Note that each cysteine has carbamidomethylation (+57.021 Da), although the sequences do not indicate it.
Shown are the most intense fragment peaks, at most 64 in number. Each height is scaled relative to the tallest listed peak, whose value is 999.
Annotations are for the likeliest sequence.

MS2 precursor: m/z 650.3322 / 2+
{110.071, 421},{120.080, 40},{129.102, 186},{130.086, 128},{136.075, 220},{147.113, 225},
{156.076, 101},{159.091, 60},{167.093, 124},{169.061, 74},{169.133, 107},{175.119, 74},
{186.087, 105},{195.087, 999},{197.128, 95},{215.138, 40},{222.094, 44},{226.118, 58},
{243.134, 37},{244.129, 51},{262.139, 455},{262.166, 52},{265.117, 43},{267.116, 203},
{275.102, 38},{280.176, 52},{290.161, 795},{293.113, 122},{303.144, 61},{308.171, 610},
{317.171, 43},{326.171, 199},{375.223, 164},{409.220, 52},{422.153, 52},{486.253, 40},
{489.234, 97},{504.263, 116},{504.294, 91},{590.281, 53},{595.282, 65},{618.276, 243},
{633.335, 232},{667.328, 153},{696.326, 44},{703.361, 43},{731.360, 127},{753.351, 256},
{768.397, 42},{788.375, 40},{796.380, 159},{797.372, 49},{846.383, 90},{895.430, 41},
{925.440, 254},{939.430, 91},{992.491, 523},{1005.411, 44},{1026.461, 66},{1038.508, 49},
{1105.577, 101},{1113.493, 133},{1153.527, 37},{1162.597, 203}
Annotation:
147.113  y_1
262.139  y_2
375.223  y_3
504.263  y_4
667.328  y_5
992.491  y_8
1105.577  y_9
1162.597  y_10
195.087  b_2
308.171  b_3
504.294  b_5
633.335  b_6
317.171  b_6^2+
925.440  b_8
129.102  y_1-18
130.086  y_1-17
244.129  y_2-18
486.253  y_4-18
290.161  b_3-18
167.093  a_2
280.176  a_3
169.133  int. PV-28
197.128  int. PV
215.138  int. EI-28
243.134  int. EI
265.117  int. EY-28
275.102  int. EY-18
293.113  int. EY
326.171  int. PVE
422.153  int. EYE
489.234  int. PVEY
618.276  int. PVEYE
731.360  int. PVEYEI
110.071  Imm-H
136.075  Imm-Y
Candidate sequences:
  HGLPVEYEIDK (99%)
Monoisotopic mass: 1298.6507 Da; Backbone bonds with an ion: 9 of 10; Protein: Isoleucine--tRNA ligase, cytoplasmic (IARS1, P41252); Position in protein: 88-98; Protein's organism: Homo sapiens; Precursor neutral mass: 1298.650 Da
Likely co-fragmented peptide: GQSSWGTGESFR [z=2] - y_1 175.119, b_2 186.087, y_3 409.220, y_5 595.282, y_6 696.326, y_7 753.351, y_8 939.430, y_9 1026.461, y_10 1113.493

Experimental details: Sample source (organism): Homo sapiens. Sample details: clinical group: histologically normal; time: adult; material: B cells; extract: basic reversed-phase peptide fractionation; method: basic reversed-phase fractionation, LTQ Orbitrap Elite; fraction: 01. The method of fragmentation was HCD.